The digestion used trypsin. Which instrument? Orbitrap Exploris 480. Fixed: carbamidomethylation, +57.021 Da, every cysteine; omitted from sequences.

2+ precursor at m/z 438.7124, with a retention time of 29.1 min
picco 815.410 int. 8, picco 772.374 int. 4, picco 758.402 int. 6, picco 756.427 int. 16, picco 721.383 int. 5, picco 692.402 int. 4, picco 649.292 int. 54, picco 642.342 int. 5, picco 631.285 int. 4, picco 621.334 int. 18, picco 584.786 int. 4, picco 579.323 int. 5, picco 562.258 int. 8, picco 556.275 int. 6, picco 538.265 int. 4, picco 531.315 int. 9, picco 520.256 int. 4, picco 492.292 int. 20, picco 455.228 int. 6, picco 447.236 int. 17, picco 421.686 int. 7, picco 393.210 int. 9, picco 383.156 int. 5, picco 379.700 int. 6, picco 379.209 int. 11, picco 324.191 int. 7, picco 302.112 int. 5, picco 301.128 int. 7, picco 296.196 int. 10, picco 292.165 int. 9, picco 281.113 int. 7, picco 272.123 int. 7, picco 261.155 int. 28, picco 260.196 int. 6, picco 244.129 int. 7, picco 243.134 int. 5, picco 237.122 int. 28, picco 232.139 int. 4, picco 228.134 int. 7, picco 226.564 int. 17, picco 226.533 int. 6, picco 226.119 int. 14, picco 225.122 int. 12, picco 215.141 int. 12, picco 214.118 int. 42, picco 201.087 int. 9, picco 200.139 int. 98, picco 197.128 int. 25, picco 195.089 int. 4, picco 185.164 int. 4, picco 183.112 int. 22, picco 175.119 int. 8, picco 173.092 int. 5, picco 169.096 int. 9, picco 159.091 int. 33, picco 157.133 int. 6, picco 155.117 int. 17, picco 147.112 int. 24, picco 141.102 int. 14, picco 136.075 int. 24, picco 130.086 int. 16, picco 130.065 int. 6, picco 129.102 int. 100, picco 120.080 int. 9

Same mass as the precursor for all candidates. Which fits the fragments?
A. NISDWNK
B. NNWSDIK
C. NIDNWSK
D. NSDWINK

Answer: A, NISDWNK. Ion types: b and y; matched: 6 for A, 2 for B, 3 for C and 2 for D.

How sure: 99%
Fragment ions: y_1-18 (129.102); y_1-17 (130.086); y_1 (147.112); immonium W (159.091); a_2 (200.139); b_2 (228.134); y_2-17 (244.129); y_2 (261.155); y_3 (447.236); y_4 (562.258); y_5-18 (631.285); y_5 (649.292)
Probably mixed in: KELEGHELFGR (3+, m/z 438.90): y_1 (175.119); y_2 (232.139); y_3 (379.209); y_4 (492.292); y_5 (621.334); y_7 (815.410)